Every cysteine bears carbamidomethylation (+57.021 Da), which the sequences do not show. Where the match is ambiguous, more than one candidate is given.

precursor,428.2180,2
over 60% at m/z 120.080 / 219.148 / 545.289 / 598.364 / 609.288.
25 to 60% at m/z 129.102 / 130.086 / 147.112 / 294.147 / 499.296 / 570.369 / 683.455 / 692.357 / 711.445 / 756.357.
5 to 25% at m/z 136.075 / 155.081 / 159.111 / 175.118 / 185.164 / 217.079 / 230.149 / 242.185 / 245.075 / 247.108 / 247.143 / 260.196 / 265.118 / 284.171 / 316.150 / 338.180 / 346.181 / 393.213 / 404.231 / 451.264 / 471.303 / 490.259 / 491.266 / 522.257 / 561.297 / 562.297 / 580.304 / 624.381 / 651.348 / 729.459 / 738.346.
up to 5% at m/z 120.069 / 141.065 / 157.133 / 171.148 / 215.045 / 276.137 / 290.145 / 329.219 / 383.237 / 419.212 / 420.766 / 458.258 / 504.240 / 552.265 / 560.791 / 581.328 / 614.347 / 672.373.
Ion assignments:
y1 +K	147.112
y2 +M[Oxidation]	294.147
y3 +V	393.213
y4 +E	522.257
y5 +S	609.288
y6 +F	756.357
b2 +VF	247.143
y1-H2O	129.102
y1-NH3	130.086
y2-CH4SO	230.149
y2-H2O	276.137
y3-CH4SO	329.219
y4-CH4SO	458.258
y5-CH4SO	545.289
y6-CH4SO	692.357
y6-H2O	738.346
a2	219.148
precursor-H2O++	419.212
internal SE	217.079
internal VM[Oxidation]	247.108
internal SEV	316.150
F immonium	120.080
Interpretation: VFSEVM[Oxidation]K
Assignment confidence: 99%
Theoretical neutral mass: 854.4208 Da
Backbone bonds with an ion: 6 of 6
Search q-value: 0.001

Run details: Material from Caenorhabditis elegans was analysed. Sample conditions: material: embryos; treatment: heat stress (26 °C); extract: GFP-Trap immunoprecipitation. For digestion, trypsin was used. MS instrument: Orbitrap Exploris 480 | fragmentation: HCD.